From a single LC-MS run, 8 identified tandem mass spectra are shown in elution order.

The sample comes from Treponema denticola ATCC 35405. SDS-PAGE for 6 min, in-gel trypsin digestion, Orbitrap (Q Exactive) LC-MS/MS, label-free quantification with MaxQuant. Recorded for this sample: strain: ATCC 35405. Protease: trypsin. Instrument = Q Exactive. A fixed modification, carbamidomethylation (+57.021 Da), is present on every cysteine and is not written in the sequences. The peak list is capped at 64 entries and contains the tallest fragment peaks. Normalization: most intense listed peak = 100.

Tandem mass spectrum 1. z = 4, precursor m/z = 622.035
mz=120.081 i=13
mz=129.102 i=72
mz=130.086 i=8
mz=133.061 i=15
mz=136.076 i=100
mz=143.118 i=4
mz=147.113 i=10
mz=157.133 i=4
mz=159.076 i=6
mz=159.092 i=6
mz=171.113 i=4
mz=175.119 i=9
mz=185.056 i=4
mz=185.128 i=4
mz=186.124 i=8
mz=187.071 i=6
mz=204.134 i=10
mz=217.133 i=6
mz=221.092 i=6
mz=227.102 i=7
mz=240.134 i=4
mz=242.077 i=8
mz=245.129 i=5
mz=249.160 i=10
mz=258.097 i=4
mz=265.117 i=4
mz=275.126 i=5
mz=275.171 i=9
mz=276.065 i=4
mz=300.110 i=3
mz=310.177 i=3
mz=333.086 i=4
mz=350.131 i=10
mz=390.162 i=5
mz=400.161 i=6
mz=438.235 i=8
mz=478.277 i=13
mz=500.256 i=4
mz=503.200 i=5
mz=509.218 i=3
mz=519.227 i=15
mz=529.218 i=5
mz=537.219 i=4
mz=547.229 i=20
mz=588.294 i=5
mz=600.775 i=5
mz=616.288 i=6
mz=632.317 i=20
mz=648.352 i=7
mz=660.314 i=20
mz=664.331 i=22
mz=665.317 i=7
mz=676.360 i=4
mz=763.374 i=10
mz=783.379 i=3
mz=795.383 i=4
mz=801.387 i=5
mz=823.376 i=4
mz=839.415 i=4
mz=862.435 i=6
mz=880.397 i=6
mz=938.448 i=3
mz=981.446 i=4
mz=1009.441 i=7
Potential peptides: {"CRETIYGEYIFDHHPEYAGK": "high, 99%"}
Annotated peaks:
mz=120.081 i=13 id=imm F
mz=129.102 i=72 id=y1-H2O
mz=130.086 i=8 id=y1-NH3
mz=133.061 i=15 id=?
mz=136.076 i=100 id=imm Y
mz=143.118 i=4 id=?
mz=147.113 i=10 id=y1
mz=157.133 i=4 id=?
mz=159.076 i=6 id=internal GE-CO
mz=159.092 i=6 id=?
mz=171.113 i=4 id=?
mz=175.119 i=9 id=?
mz=185.056 i=4 id=?
mz=185.128 i=4 id=?
mz=186.124 i=8 id=y2-H2O
mz=187.071 i=6 id=internal GE
mz=204.134 i=10 id=y2
mz=217.133 i=6 id=?
mz=221.092 i=6 id=internal YG
mz=227.102 i=7 id=internal PE
mz=240.134 i=4 id=?
mz=242.077 i=8 id=?
mz=245.129 i=5 id=?
mz=249.160 i=10 id=?
mz=258.097 i=4 id=?
mz=265.117 i=4 id=?
mz=275.126 i=5 id=internal HH
mz=275.171 i=9 id=y3
mz=276.065 i=4 id=?
mz=300.110 i=3 id=b2-NH3
mz=310.177 i=3 id=?
mz=333.086 i=4 id=?
mz=350.131 i=10 id=?
mz=390.162 i=5 id=?
mz=400.161 i=6 id=internal FDH
mz=438.235 i=8 id=y4
mz=478.277 i=13 id=?
mz=500.256 i=4 id=?
mz=503.200 i=5 id=?
mz=509.218 i=3 id=?
mz=519.227 i=15 id=?
mz=529.218 i=5 id=b4-H2O
mz=537.219 i=4 id=internal FDHH
mz=547.229 i=20 id=b4
mz=588.294 i=5 id=?
mz=600.775 i=5 id=y10²⁺
mz=616.288 i=6 id=?
mz=632.317 i=20 id=a5
mz=648.352 i=7 id=?
mz=660.314 i=20 id=b5
mz=664.331 i=22 id=y6
mz=665.317 i=7 id=?
mz=676.360 i=4 id=?
mz=763.374 i=10 id=?
mz=783.379 i=3 id=y7-H2O
mz=795.383 i=4 id=a6
mz=801.387 i=5 id=y7
mz=823.376 i=4 id=b6
mz=839.415 i=4 id=?
mz=862.435 i=6 id=?
mz=880.397 i=6 id=b7
mz=938.448 i=3 id=y8
mz=981.446 i=4 id=a8
mz=1009.441 i=7 id=b8

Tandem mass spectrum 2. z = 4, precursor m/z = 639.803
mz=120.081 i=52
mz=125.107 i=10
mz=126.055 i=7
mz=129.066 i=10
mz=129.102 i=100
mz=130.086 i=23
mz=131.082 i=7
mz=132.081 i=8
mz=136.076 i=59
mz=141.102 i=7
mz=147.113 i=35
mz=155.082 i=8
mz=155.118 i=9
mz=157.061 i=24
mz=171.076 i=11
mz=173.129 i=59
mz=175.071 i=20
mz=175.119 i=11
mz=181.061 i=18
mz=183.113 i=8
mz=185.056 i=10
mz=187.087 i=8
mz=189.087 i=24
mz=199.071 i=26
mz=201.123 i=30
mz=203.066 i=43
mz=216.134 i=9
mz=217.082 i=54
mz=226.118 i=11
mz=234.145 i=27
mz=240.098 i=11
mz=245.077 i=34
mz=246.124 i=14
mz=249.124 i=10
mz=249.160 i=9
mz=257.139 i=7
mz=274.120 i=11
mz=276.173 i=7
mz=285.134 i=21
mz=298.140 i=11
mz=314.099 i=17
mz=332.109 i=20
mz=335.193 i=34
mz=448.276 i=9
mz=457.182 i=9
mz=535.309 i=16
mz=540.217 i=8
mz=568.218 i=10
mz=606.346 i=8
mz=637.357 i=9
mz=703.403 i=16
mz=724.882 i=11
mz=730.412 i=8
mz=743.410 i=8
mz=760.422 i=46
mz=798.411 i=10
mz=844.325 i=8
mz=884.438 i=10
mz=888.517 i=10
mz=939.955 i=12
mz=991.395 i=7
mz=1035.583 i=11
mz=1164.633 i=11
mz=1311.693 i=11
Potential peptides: {"LSDESEQGDFHFEFKGPASITSK": "high, 99%"}
Annotated peaks:
mz=120.081 i=52 id=imm F
mz=125.107 i=10 id=?
mz=126.055 i=7 id=?
mz=129.066 i=10 id=?
mz=129.102 i=100 id=y1-H2O
mz=130.086 i=23 id=y1-NH3
mz=131.082 i=7 id=?
mz=132.081 i=8 id=?
mz=136.076 i=59 id=?
mz=141.102 i=7 id=?
mz=147.113 i=35 id=y1
mz=155.082 i=8 id=?
mz=155.118 i=9 id=?
mz=157.061 i=24 id=?
mz=171.076 i=11 id=?
mz=173.129 i=59 id=a2
mz=175.071 i=20 id=?
mz=175.119 i=11 id=?
mz=181.061 i=18 id=?
mz=183.113 i=8 id=b2-H2O
mz=185.056 i=10 id=?
mz=187.087 i=8 id=?
mz=189.087 i=24 id=?
mz=199.071 i=26 id=?
mz=201.123 i=30 id=b2
mz=203.066 i=43 id=?
mz=216.134 i=9 id=y2-H2O
mz=217.082 i=54 id=?
mz=226.118 i=11 id=internal GPA
mz=234.145 i=27 id=y2
mz=240.098 i=11 id=?
mz=245.077 i=34 id=?
mz=246.124 i=14 id=?
mz=249.124 i=10 id=?
mz=249.160 i=9 id=?
mz=257.139 i=7 id=?
mz=274.120 i=11 id=?
mz=276.173 i=7 id=?
mz=285.134 i=21 id=?
mz=298.140 i=11 id=b3-H2O
mz=314.099 i=17 id=internal SDE-H2O
mz=332.109 i=20 id=internal SDE
mz=335.193 i=34 id=y3
mz=448.276 i=9 id=y4
mz=457.182 i=9 id=internal GDFH
mz=535.309 i=16 id=y5
mz=540.217 i=8 id=?
mz=568.218 i=10 id=?
mz=606.346 i=8 id=y6
mz=637.357 i=9 id=?
mz=703.403 i=16 id=y7
mz=724.882 i=11 id=y13²⁺
mz=730.412 i=8 id=?
mz=743.410 i=8 id=?
mz=760.422 i=46 id=y8
mz=798.411 i=10 id=y14²⁺
mz=844.325 i=8 id=?
mz=884.438 i=10 id=y16²⁺
mz=888.517 i=10 id=y9
mz=939.955 i=12 id=y17-NH3²⁺
mz=991.395 i=7 id=?
mz=1035.583 i=11 id=y10
mz=1164.633 i=11 id=y11
mz=1311.693 i=11 id=y12

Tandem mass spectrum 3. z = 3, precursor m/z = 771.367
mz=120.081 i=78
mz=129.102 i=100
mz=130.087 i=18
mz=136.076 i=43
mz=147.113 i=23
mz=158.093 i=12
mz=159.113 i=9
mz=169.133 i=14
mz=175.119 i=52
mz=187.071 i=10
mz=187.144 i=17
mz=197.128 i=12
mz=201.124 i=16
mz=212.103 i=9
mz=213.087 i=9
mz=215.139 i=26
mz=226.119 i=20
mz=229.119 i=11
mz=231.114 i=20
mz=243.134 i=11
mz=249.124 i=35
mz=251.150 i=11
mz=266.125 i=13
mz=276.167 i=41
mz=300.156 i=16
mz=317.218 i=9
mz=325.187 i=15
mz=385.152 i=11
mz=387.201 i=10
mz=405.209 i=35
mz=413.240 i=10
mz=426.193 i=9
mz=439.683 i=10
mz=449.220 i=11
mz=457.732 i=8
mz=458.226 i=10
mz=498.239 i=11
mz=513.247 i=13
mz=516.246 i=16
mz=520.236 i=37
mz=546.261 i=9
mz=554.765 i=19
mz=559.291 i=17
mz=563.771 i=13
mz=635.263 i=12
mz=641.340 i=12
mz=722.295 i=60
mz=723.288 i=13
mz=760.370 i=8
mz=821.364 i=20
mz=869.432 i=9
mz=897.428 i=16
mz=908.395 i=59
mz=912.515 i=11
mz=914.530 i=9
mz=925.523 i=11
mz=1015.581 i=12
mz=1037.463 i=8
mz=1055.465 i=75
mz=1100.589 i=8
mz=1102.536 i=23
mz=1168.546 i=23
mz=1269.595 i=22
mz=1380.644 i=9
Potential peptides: {"EFKEMIHQTIFSVSDDETR": "high, 99%"}
Annotated peaks:
mz=120.081 i=78 id=imm F
mz=129.102 i=100 id=?
mz=130.087 i=18 id=?
mz=136.076 i=43 id=?
mz=147.113 i=23 id=?
mz=158.093 i=12 id=y1-NH3
mz=159.113 i=9 id=?
mz=169.133 i=14 id=?
mz=175.119 i=52 id=y1
mz=187.071 i=10 id=?
mz=187.144 i=17 id=internal TI-CO
mz=197.128 i=12 id=internal TI-H2O
mz=201.124 i=16 id=?
mz=212.103 i=9 id=?
mz=213.087 i=9 id=?
mz=215.139 i=26 id=internal TI
mz=226.119 i=20 id=?
mz=229.119 i=11 id=?
mz=231.114 i=20 id=?
mz=243.134 i=11 id=?
mz=249.124 i=35 id=a2
mz=251.150 i=11 id=internal IH
mz=266.125 i=13 id=internal HQ
mz=276.167 i=41 id=y2
mz=300.156 i=16 id=?
mz=317.218 i=9 id=?
mz=325.187 i=15 id=?
mz=385.152 i=11 id=?
mz=387.201 i=10 id=b3-H2O
mz=405.209 i=35 id=b3
mz=413.240 i=10 id=?
mz=426.193 i=9 id=?
mz=439.683 i=10 id=?
mz=449.220 i=11 id=b7-H2O²⁺
mz=457.732 i=8 id=?
mz=458.226 i=10 id=b7²⁺
mz=498.239 i=11 id=?
mz=513.247 i=13 id=b8-H2O²⁺
mz=516.246 i=16 id=b4-H2O
mz=520.236 i=37 id=y4
mz=546.261 i=9 id=?
mz=554.765 i=19 id=?
mz=559.291 i=17 id=?
mz=563.771 i=13 id=b9-H2O²⁺
mz=635.263 i=12 id=y5
mz=641.340 i=12 id=?
mz=722.295 i=60 id=y6
mz=723.288 i=13 id=?
mz=760.370 i=8 id=b6-H2O
mz=821.364 i=20 id=y7
mz=869.432 i=9 id=?
mz=897.428 i=16 id=b7-H2O
mz=908.395 i=59 id=y8
mz=912.515 i=11 id=?
mz=914.530 i=9 id=?
mz=925.523 i=11 id=?
mz=1015.581 i=12 id=?
mz=1037.463 i=8 id=?
mz=1055.465 i=75 id=y9
mz=1100.589 i=8 id=?
mz=1102.536 i=23 id=?
mz=1168.546 i=23 id=y10
mz=1269.595 i=22 id=y11
mz=1380.644 i=9 id=?

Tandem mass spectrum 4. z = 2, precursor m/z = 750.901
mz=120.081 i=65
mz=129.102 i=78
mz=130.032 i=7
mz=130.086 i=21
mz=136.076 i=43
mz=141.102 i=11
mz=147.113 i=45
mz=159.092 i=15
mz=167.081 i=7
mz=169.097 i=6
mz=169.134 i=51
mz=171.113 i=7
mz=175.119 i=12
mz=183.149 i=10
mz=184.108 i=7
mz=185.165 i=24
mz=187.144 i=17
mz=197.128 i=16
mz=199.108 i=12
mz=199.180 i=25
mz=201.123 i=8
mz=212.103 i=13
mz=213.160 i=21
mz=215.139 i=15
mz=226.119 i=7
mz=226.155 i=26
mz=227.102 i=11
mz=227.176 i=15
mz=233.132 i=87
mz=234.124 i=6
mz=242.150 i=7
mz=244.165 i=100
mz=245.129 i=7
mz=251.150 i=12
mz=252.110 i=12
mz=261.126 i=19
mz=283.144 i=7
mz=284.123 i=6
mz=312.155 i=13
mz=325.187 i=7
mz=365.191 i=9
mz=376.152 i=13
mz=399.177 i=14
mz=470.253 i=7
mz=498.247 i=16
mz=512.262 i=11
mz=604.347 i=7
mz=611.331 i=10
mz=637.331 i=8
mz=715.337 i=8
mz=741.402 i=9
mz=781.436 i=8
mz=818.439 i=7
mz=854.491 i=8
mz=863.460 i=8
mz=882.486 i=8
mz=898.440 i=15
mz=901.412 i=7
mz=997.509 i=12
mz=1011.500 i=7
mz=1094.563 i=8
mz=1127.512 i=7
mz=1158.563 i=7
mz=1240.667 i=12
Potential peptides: {"M[Oxidation]IDTGILHNFVPK": "high, 99%"}
Annotated peaks:
mz=120.081 i=65 id=imm F
mz=129.102 i=78 id=y1-H2O
mz=130.032 i=7 id=?
mz=130.086 i=21 id=y1-NH3
mz=136.076 i=43 id=?
mz=141.102 i=11 id=?
mz=147.113 i=45 id=y1
mz=159.092 i=15 id=?
mz=167.081 i=7 id=?
mz=169.097 i=6 id=?
mz=169.134 i=51 id=?
mz=171.113 i=7 id=?
mz=175.119 i=12 id=?
mz=183.149 i=10 id=?
mz=184.108 i=7 id=?
mz=185.165 i=24 id=?
mz=187.144 i=17 id=?
mz=197.128 i=16 id=b2-CH4SO
mz=199.108 i=12 id=?
mz=199.180 i=25 id=?
mz=201.123 i=8 id=?
mz=212.103 i=13 id=?
mz=213.160 i=21 id=?
mz=215.139 i=15 id=?
mz=226.119 i=7 id=?
mz=226.155 i=26 id=y2-H2O
mz=227.102 i=11 id=?
mz=227.176 i=15 id=?
mz=233.132 i=87 id=a2
mz=234.124 i=6 id=?
mz=242.150 i=7 id=?
mz=244.165 i=100 id=y2
mz=245.129 i=7 id=?
mz=251.150 i=12 id=?
mz=252.110 i=12 id=?
mz=261.126 i=19 id=b2
mz=283.144 i=7 id=?
mz=284.123 i=6 id=?
mz=312.155 i=13 id=b3-CH4SO
mz=325.187 i=7 id=?
mz=365.191 i=9 id=internal LHN
mz=376.152 i=13 id=b3
mz=399.177 i=14 id=internal HNF
mz=470.253 i=7 id=?
mz=498.247 i=16 id=internal HNFV
mz=512.262 i=11 id=internal LHNF
mz=604.347 i=7 id=y5
mz=611.331 i=10 id=?
mz=637.331 i=8 id=?
mz=715.337 i=8 id=?
mz=741.402 i=9 id=y6
mz=781.436 i=8 id=?
mz=818.439 i=7 id=?
mz=854.491 i=8 id=y7
mz=863.460 i=8 id=?
mz=882.486 i=8 id=?
mz=898.440 i=15 id=?
mz=901.412 i=7 id=?
mz=997.509 i=12 id=?
mz=1011.500 i=7 id=b9
mz=1094.563 i=8 id=b10-CH4SO
mz=1127.512 i=7 id=?
mz=1158.563 i=7 id=b10
mz=1240.667 i=12 id=y11

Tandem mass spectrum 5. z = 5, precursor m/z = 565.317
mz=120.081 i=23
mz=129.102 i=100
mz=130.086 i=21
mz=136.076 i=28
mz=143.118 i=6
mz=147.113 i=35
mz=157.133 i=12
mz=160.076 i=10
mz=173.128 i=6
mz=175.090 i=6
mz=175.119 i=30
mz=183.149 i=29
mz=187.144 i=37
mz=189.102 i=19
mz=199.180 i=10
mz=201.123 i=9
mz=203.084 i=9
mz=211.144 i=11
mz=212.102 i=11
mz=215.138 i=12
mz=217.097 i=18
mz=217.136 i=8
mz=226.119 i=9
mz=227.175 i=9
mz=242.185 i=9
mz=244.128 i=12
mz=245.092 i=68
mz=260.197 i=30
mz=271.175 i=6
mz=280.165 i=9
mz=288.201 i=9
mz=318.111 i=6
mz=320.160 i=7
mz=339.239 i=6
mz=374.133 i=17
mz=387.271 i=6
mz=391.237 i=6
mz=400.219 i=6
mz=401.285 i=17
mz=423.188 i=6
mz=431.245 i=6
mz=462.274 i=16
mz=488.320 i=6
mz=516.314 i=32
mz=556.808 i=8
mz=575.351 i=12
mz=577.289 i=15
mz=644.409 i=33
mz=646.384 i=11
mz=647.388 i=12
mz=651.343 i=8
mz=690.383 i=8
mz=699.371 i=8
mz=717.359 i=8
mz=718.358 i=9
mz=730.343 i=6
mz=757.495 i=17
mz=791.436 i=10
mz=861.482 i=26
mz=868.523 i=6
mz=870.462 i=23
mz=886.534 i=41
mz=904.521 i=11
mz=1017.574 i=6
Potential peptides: {"VDKGLADLKDGVQLMKPIPNLDAMLK": "fairly high, 90%"}
Annotated peaks:
mz=120.081 i=23 id=?
mz=129.102 i=100 id=y1-H2O
mz=130.086 i=21 id=y1-NH3
mz=136.076 i=28 id=?
mz=143.118 i=6 id=?
mz=147.113 i=35 id=y1
mz=157.133 i=12 id=?
mz=160.076 i=10 id=?
mz=173.128 i=6 id=?
mz=175.090 i=6 id=?
mz=175.119 i=30 id=?
mz=183.149 i=29 id=?
mz=187.144 i=37 id=?
mz=189.102 i=19 id=?
mz=199.180 i=10 id=?
mz=201.123 i=9 id=?
mz=203.084 i=9 id=?
mz=211.144 i=11 id=?
mz=212.102 i=11 id=?
mz=215.138 i=12 id=?
mz=217.097 i=18 id=?
mz=217.136 i=8 id=?
mz=226.119 i=9 id=?
mz=227.175 i=9 id=?
mz=242.185 i=9 id=y2-H2O
mz=244.128 i=12 id=?
mz=245.092 i=68 id=?
mz=260.197 i=30 id=y2
mz=271.175 i=6 id=?
mz=280.165 i=9 id=?
mz=288.201 i=9 id=?
mz=318.111 i=6 id=?
mz=320.160 i=7 id=?
mz=339.239 i=6 id=?
mz=374.133 i=17 id=?
mz=387.271 i=6 id=?
mz=391.237 i=6 id=y3
mz=400.219 i=6 id=b4
mz=401.285 i=17 id=?
mz=423.188 i=6 id=?
mz=431.245 i=6 id=?
mz=462.274 i=16 id=y4
mz=488.320 i=6 id=?
mz=516.314 i=32 id=?
mz=556.808 i=8 id=?
mz=575.351 i=12 id=?
mz=577.289 i=15 id=?
mz=644.409 i=33 id=?
mz=646.384 i=11 id=?
mz=647.388 i=12 id=?
mz=651.343 i=8 id=?
mz=690.383 i=8 id=y6
mz=699.371 i=8 id=b7
mz=717.359 i=8 id=?
mz=718.358 i=9 id=?
mz=730.343 i=6 id=?
mz=757.495 i=17 id=?
mz=791.436 i=10 id=?
mz=861.482 i=26 id=?
mz=868.523 i=6 id=?
mz=870.462 i=23 id=?
mz=886.534 i=41 id=?
mz=904.521 i=11 id=?
mz=1017.574 i=6 id=?

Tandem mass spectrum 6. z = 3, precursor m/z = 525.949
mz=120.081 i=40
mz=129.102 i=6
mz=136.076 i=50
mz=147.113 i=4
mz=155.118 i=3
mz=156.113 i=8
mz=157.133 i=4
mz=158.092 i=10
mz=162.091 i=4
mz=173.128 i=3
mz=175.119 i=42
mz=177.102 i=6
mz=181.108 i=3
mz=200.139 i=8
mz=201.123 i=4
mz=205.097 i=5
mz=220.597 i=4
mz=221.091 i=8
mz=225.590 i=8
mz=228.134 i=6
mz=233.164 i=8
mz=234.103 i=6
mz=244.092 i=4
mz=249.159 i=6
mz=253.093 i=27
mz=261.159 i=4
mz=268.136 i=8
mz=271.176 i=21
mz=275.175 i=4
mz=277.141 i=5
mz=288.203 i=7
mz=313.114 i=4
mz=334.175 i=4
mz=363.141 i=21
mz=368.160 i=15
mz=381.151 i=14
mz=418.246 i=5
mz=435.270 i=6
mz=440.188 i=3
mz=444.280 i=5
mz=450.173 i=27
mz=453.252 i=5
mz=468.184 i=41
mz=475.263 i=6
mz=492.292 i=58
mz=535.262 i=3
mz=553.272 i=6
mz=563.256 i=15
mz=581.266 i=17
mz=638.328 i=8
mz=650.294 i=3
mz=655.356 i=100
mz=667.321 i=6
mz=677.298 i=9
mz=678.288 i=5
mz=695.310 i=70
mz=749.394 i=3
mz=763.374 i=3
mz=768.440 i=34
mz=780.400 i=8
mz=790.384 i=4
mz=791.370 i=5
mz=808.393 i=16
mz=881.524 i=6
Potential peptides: {"HDQSINILYGFLR": "high, 99%"}
Annotated peaks:
mz=120.081 i=40 id=imm F
mz=129.102 i=6 id=?
mz=136.076 i=50 id=imm Y
mz=147.113 i=4 id=?
mz=155.118 i=3 id=?
mz=156.113 i=8 id=?
mz=157.133 i=4 id=?
mz=158.092 i=10 id=y1-NH3
mz=162.091 i=4 id=?
mz=173.128 i=3 id=internal SI-CO
mz=175.119 i=42 id=y1
mz=177.102 i=6 id=internal GF-CO
mz=181.108 i=3 id=?
mz=200.139 i=8 id=internal IN-CO
mz=201.123 i=4 id=internal SI
mz=205.097 i=5 id=internal GF
mz=220.597 i=4 id=?
mz=221.091 i=8 id=internal YG
mz=225.590 i=8 id=b4-H2O²⁺
mz=228.134 i=6 id=internal IN
mz=233.164 i=8 id=internal FL-CO
mz=234.103 i=6 id=?
mz=244.092 i=4 id=internal DQ
mz=249.159 i=6 id=?
mz=253.093 i=27 id=b2
mz=261.159 i=4 id=internal FL
mz=268.136 i=8 id=?
mz=271.176 i=21 id=y2-NH3
mz=275.175 i=4 id=?
mz=277.141 i=5 id=?
mz=288.203 i=7 id=y2
mz=313.114 i=4 id=?
mz=334.175 i=4 id=internal LYG
mz=363.141 i=21 id=b3-H2O
mz=368.160 i=15 id=internal YGF
mz=381.151 i=14 id=b3
mz=418.246 i=5 id=y3-NH3
mz=435.270 i=6 id=y3
mz=440.188 i=3 id=a4
mz=444.280 i=5 id=?
mz=450.173 i=27 id=b4-H2O
mz=453.252 i=5 id=?
mz=468.184 i=41 id=b4
mz=475.263 i=6 id=y4-NH3
mz=492.292 i=58 id=y4
mz=535.262 i=3 id=?
mz=553.272 i=6 id=a5
mz=563.256 i=15 id=b5-H2O
mz=581.266 i=17 id=b5
mz=638.328 i=8 id=y5-NH3
mz=650.294 i=3 id=?
mz=655.356 i=100 id=y5
mz=667.321 i=6 id=?
mz=677.298 i=9 id=b6-H2O
mz=678.288 i=5 id=b6-NH3
mz=695.310 i=70 id=b6
mz=749.394 i=3 id=?
mz=763.374 i=3 id=?
mz=768.440 i=34 id=y6
mz=780.400 i=8 id=a7
mz=790.384 i=4 id=b7-H2O
mz=791.370 i=5 id=b7-NH3
mz=808.393 i=16 id=b7
mz=881.524 i=6 id=y7

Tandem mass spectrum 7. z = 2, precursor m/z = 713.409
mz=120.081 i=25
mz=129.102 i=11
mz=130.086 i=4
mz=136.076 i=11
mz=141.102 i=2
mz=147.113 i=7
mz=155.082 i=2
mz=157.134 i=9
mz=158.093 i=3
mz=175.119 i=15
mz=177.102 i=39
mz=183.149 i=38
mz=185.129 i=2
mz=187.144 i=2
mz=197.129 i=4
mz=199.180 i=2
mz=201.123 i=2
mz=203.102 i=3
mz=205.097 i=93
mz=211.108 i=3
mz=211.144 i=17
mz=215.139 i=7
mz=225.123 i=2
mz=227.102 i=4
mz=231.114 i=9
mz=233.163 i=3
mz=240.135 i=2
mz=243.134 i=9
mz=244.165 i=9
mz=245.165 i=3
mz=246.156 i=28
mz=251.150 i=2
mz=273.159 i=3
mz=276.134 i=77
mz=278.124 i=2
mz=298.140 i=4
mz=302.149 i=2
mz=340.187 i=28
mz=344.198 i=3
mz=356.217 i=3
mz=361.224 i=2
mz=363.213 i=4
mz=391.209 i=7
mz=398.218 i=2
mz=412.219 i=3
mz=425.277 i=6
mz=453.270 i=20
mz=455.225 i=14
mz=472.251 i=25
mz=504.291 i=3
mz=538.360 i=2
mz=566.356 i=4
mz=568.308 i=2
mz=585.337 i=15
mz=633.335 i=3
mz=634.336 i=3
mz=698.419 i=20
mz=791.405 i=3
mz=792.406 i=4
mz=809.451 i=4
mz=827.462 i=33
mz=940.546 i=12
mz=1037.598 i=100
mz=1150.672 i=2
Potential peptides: {"GFALPIEIIPEAR": "high, 99%"}
Annotated peaks:
mz=120.081 i=25 id=imm F
mz=129.102 i=11 id=?
mz=130.086 i=4 id=?
mz=136.076 i=11 id=?
mz=141.102 i=2 id=?
mz=147.113 i=7 id=?
mz=155.082 i=2 id=?
mz=157.134 i=9 id=internal AL-CO
mz=158.093 i=3 id=y1-NH3
mz=175.119 i=15 id=y1
mz=177.102 i=39 id=a2
mz=183.149 i=38 id=internal LP-CO
mz=185.129 i=2 id=internal AL
mz=187.144 i=2 id=?
mz=197.129 i=4 id=?
mz=199.180 i=2 id=?
mz=201.123 i=2 id=?
mz=203.102 i=3 id=?
mz=205.097 i=93 id=b2
mz=211.108 i=3 id=?
mz=211.144 i=17 id=internal LP
mz=215.139 i=7 id=internal IE-CO
mz=225.123 i=2 id=internal IE-H2O
mz=227.102 i=4 id=internal PE
mz=231.114 i=9 id=?
mz=233.163 i=3 id=?
mz=240.135 i=2 id=?
mz=243.134 i=9 id=internal IE
mz=244.165 i=9 id=?
mz=245.165 i=3 id=?
mz=246.156 i=28 id=y2
mz=251.150 i=2 id=?
mz=273.159 i=3 id=?
mz=276.134 i=77 id=b3
mz=278.124 i=2 id=?
mz=298.140 i=4 id=internal PEA
mz=302.149 i=2 id=?
mz=340.187 i=28 id=internal PIE
mz=344.198 i=3 id=?
mz=356.217 i=3 id=internal IEI
mz=361.224 i=2 id=?
mz=363.213 i=4 id=?
mz=391.209 i=7 id=?
mz=398.218 i=2 id=?
mz=412.219 i=3 id=?
mz=425.277 i=6 id=?
mz=453.270 i=20 id=internal LPIE
mz=455.225 i=14 id=y4-NH3
mz=472.251 i=25 id=y4
mz=504.291 i=3 id=?
mz=538.360 i=2 id=?
mz=566.356 i=4 id=internal PIEII
mz=568.308 i=2 id=y5-NH3
mz=585.337 i=15 id=y5
mz=633.335 i=3 id=?
mz=634.336 i=3 id=?
mz=698.419 i=20 id=y6
mz=791.405 i=3 id=?
mz=792.406 i=4 id=?
mz=809.451 i=4 id=y7-H2O
mz=827.462 i=33 id=y7
mz=940.546 i=12 id=y8
mz=1037.598 i=100 id=y9
mz=1150.672 i=2 id=y10

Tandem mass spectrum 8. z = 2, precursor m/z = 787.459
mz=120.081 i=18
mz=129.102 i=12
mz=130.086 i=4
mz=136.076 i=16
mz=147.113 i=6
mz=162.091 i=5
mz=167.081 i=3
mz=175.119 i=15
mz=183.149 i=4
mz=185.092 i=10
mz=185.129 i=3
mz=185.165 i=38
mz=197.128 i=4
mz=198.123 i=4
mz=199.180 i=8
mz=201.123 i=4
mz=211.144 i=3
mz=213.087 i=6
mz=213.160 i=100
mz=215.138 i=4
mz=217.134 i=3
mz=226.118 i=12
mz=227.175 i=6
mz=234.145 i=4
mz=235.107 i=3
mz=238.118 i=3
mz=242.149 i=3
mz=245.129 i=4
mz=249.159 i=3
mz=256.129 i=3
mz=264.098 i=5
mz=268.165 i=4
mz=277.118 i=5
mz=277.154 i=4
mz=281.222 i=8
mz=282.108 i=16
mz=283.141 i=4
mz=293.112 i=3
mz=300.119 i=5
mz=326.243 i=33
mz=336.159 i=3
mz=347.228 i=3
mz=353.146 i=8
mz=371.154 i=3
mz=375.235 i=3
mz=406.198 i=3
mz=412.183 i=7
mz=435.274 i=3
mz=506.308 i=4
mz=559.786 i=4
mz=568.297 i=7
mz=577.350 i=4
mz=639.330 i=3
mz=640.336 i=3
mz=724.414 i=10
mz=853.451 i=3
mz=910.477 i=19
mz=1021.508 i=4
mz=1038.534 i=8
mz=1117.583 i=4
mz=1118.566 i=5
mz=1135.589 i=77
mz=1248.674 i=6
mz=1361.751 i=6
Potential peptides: {"IVLLPQGEFAAFLR": "high, 99%"}
Annotated peaks:
mz=120.081 i=18 id=imm F
mz=129.102 i=12 id=?
mz=130.086 i=4 id=?
mz=136.076 i=16 id=?
mz=147.113 i=6 id=?
mz=162.091 i=5 id=?
mz=167.081 i=3 id=?
mz=175.119 i=15 id=y1
mz=183.149 i=4 id=internal LP-CO
mz=185.092 i=10 id=?
mz=185.129 i=3 id=?
mz=185.165 i=38 id=a2
mz=197.128 i=4 id=?
mz=198.123 i=4 id=internal PQ-CO
mz=199.180 i=8 id=internal LL-CO
mz=201.123 i=4 id=?
mz=211.144 i=3 id=internal LP
mz=213.087 i=6 id=?
mz=213.160 i=100 id=b2
mz=215.138 i=4 id=?
mz=217.134 i=3 id=?
mz=226.118 i=12 id=internal PQ
mz=227.175 i=6 id=internal LL
mz=234.145 i=4 id=?
mz=235.107 i=3 id=?
mz=238.118 i=3 id=?
mz=242.149 i=3 id=?
mz=245.129 i=4 id=?
mz=249.159 i=3 id=?
mz=256.129 i=3 id=?
mz=264.098 i=5 id=?
mz=268.165 i=4 id=?
mz=277.118 i=5 id=internal EF
mz=277.154 i=4 id=?
mz=281.222 i=8 id=?
mz=282.108 i=16 id=?
mz=283.141 i=4 id=internal PQG
mz=293.112 i=3 id=?
mz=300.119 i=5 id=?
mz=326.243 i=33 id=b3
mz=336.159 i=3 id=?
mz=347.228 i=3 id=?
mz=353.146 i=8 id=?
mz=371.154 i=3 id=?
mz=375.235 i=3 id=?
mz=406.198 i=3 id=?
mz=412.183 i=7 id=internal PQGE
mz=435.274 i=3 id=y3
mz=506.308 i=4 id=y4
mz=559.786 i=4 id=y10-NH3²⁺
mz=568.297 i=7 id=y10²⁺
mz=577.350 i=4 id=y5
mz=639.330 i=3 id=?
mz=640.336 i=3 id=?
mz=724.414 i=10 id=y6
mz=853.451 i=3 id=y7
mz=910.477 i=19 id=y8
mz=1021.508 i=4 id=y9-NH3
mz=1038.534 i=8 id=y9
mz=1117.583 i=4 id=y10-H2O
mz=1118.566 i=5 id=y10-NH3
mz=1135.589 i=77 id=y10
mz=1248.674 i=6 id=y11
mz=1361.751 i=6 id=y12
Probable co-eluting peptide: DPSALTAYLYELSK, 2+, precursor 785.90. Ions: y1 147.113, b2 213.087, y2 234.145, b3 300.119, y3 347.228, b4 371.154, y5 639.330